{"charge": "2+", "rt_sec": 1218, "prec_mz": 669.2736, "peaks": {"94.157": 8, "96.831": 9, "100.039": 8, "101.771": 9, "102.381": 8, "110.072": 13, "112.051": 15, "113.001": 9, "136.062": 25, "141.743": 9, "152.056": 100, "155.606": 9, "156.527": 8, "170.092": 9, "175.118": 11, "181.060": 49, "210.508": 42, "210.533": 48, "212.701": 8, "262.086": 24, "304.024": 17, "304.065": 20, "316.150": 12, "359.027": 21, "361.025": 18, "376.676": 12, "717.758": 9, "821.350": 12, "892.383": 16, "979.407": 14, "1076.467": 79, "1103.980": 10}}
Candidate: NM(ox)PSAWEDESR
Estimated probability: 99%
Not ruled out: -
Modified residues: oxidation on M2; Precursor mass error: -2.0 ppm; Bond coverage: 5 of 10; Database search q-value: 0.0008; Source protein: Polyadenylate-binding protein (TGME49_224850, S8GEW7); Protein positions: 267-277; Taxon: Toxoplasma gondii; Order taken from the database: N1-M2, W6-S10
Peak labels: 175.118 y1, 821.350 y6, 892.383 y7, 979.407 y8, 1076.467 y9, 262.086 b2

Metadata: Species sampled: Toxoplasma gondii. Cleavage enzyme: trypsin. Data acquired on Q Exactive HF.